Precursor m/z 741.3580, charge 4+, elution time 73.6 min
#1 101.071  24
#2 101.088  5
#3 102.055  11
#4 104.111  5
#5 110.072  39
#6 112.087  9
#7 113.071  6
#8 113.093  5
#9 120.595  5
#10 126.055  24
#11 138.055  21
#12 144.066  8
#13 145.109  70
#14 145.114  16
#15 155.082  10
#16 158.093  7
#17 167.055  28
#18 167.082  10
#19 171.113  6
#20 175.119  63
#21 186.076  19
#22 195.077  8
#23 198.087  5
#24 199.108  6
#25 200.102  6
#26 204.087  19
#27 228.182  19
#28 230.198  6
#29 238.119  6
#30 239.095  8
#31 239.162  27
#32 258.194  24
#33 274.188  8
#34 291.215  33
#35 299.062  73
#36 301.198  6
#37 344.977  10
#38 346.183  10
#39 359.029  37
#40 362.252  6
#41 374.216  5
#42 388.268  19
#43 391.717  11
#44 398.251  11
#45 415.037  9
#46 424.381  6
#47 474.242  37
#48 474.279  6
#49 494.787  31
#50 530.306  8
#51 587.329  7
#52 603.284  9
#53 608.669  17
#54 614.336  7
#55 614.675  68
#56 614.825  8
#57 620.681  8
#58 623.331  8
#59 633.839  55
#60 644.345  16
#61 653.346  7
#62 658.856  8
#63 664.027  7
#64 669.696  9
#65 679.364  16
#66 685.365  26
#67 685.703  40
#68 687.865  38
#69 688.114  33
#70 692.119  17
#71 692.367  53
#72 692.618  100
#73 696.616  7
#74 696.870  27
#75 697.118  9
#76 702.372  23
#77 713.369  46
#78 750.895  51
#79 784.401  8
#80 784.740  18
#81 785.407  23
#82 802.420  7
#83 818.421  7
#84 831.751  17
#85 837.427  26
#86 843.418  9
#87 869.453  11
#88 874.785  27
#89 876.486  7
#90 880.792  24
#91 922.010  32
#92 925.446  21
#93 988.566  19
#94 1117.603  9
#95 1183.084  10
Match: (itraq4)-LGTGGGGS(ph)PDK(itraq4)S(ph)PSAQELK(itraq4)EQGNR
Probability: 99%
Next best: n/a
Modifications: an iTRAQ 4-plex tag on the N-terminus, phosphorylation on S8, an iTRAQ 4-plex tag on K11, phosphorylation on S12 and an iTRAQ 4-plex tag on K19
Mass error: +2.3 ppm
Explained intensity: 32%
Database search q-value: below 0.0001
Taxon: Mus musculus
Neutral mass: 2961.403 Da
Peak labels: 101.071: immonium Q | 102.055: immonium E | 112.087: immonium R-NH3 | 145.109: intact tag | 158.093: y1-NH3 | 175.119: y1 | 230.198: a1 | 258.194: b1 | 346.183: y3 | 388.268: a3 | 398.251: b3-H2O | 474.242: y4 | 494.787: y7^2 | 530.306: b5 | 587.329: b6 | 603.284: y5 | 614.336: y9-H2O^2 | 614.825: y9-NH3^2 | 623.331: y9^2 | 644.345: b7 | 658.856: y10^2 | 702.372: y11^2 | 713.369: b8-H3PO4 | 750.895: y12^2 | 785.407: y13-H3PO4^2 | 925.446: b10-H3PO4 | 988.566: y7 | 1117.603: y8

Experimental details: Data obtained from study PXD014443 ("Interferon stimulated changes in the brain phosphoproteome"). The sample under study is from Mus musculus. Recorded for this sample: material: primary astrocytes; extract: singly phosphorylated peptides; fraction: 2. Peptides were generated by digestion with trypsin. The experiment used Q Exactive as its mass spectrometer.